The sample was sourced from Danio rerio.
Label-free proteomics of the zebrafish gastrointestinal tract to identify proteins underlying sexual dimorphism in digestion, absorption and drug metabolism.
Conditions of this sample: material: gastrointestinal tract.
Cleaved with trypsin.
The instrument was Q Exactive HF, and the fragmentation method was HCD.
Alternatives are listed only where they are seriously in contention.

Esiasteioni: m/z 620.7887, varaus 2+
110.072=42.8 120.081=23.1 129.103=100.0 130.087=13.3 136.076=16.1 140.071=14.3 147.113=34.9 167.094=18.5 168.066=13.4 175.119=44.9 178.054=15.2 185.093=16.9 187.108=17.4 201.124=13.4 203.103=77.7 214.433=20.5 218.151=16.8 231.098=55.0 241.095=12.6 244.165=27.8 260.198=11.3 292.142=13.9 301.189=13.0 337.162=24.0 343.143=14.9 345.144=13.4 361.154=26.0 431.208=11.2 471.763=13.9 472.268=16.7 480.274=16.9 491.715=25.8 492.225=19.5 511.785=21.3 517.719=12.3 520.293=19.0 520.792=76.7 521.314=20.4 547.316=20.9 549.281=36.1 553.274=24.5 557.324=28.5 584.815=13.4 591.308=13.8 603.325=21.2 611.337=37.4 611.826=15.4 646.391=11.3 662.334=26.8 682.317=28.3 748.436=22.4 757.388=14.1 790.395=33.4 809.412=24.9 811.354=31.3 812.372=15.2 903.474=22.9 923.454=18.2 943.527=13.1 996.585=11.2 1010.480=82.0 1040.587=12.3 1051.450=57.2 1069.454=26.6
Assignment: TESNFDETVAK
Confidence: 99%
Elemental formula: C52H81N13O22
Share of listed intensity explained: 31%
Bonds covered: 7 of 10
Observed mass: 1239.563 Da
Termini: one end was not made by the enzyme
Order not shown by the fragments: T1-E2, E7-V9
Ions assigned:
imm. F 120.081
y1-H2O 129.103
y1-NH3 130.087
y1 147.113
y2-NH3 201.124
a2 203.103
y2 218.151
b2 231.098
y5 547.316
y6 662.334
y7 809.412
y8 923.454
y9 1010.480